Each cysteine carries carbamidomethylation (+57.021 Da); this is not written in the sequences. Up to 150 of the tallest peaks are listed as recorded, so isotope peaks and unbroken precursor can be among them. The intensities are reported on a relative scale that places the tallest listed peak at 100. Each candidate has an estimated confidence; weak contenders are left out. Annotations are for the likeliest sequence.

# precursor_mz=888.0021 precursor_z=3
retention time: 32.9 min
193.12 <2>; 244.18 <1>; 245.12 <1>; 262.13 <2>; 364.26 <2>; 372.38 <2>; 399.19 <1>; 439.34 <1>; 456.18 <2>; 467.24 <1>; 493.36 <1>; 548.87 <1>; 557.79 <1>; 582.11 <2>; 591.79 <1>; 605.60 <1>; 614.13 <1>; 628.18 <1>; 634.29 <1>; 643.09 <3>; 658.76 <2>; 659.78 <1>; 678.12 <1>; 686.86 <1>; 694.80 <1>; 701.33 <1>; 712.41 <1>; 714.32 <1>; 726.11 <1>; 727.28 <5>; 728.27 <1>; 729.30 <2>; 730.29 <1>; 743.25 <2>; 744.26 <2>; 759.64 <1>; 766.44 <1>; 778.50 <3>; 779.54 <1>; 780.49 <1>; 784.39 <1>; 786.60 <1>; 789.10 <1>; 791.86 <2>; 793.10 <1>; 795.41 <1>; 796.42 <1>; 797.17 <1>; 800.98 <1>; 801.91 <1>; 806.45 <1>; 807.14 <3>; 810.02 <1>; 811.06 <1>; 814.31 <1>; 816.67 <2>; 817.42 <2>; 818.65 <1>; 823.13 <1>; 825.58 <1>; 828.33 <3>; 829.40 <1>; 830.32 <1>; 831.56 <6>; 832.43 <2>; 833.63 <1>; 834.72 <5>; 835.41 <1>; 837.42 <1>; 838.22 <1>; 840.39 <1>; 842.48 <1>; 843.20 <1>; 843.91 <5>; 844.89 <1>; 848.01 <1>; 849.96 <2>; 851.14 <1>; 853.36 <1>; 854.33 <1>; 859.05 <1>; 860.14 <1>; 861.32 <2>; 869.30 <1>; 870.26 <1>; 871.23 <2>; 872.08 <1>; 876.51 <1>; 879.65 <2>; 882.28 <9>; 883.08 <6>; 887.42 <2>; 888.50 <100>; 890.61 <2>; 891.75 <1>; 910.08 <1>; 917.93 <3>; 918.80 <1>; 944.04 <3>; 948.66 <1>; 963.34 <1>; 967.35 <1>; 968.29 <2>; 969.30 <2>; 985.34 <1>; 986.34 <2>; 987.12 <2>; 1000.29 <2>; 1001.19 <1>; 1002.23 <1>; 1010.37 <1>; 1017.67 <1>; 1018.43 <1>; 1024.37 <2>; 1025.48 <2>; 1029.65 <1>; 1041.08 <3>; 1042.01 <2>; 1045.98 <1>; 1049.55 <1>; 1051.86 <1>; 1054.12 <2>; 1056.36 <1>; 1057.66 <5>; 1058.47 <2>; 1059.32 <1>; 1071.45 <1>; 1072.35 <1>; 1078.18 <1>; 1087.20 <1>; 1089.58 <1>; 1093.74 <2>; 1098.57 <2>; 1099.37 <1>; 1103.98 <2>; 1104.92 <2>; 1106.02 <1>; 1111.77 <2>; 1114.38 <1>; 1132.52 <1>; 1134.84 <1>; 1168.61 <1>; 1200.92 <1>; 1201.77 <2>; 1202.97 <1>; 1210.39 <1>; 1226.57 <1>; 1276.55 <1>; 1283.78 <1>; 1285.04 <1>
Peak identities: y2 262.13 | y3 399.19 | y4 456.18 | y6 628.18 | y7 743.25 | y9 986.34 | y10 1114.38 | y12^2+ 658.76 | y14^2+ 796.42 | y15^2+ 831.56 | y17^2+ 917.93 | y18^2+ 967.35 | y19^2+ 1041.08 | y20^2+ 1098.57 | y21^3+ 778.50 | b4 467.24 | b5 582.11 | b6 729.30 | b7 828.33 | b9 1000.29 | b10 1071.45 | b20^2+ 1103.98 | b21^2+ 1132.52 | b22^2+ 1200.92 | b23^3+ 843.91 | y8-18 853.36 | y9-17 969.30 | parent-18^3+ 882.28 | b6 iso1 730.29 | b7 iso1 829.40 | b9 iso1 1001.19 | b10 iso1 1072.35
Match: DVDHDFVGDACDSDQDKDGDGHQD (prob. 0.99)
Molecular formula: C104H148N32O49S; Theoretical neutral mass: 2660.9794 Da; Precursor error: +1.9 ppm; Explained intensity: 21%; Cleavages seen: 16 of 23; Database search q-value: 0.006; Protein: Cartilage oligomeric matrix protein (COMP, A0A8D2BJ94); Protein's organism: Sus scrofa; Termini: one end was not made by the enzyme; Order not shown by the fragments: D1-D3, G8-D9, C11-D12, S13-D14, D16-K17, G19-D20

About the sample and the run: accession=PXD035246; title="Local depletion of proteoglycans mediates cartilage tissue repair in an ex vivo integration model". Species sampled: Sus scrofa domesticus. Conditions of this sample: material: articular cartilage explant; medium: SILAC DMEM with 10% dialyzed FBS, heavy arginine and lysine. The protein sample was treated with trypsin for digestion. The instrument was Orbitrap Fusion Lumos, and the fragmentation method was HCD. Fragment m/z values are accurate only to about 0.5.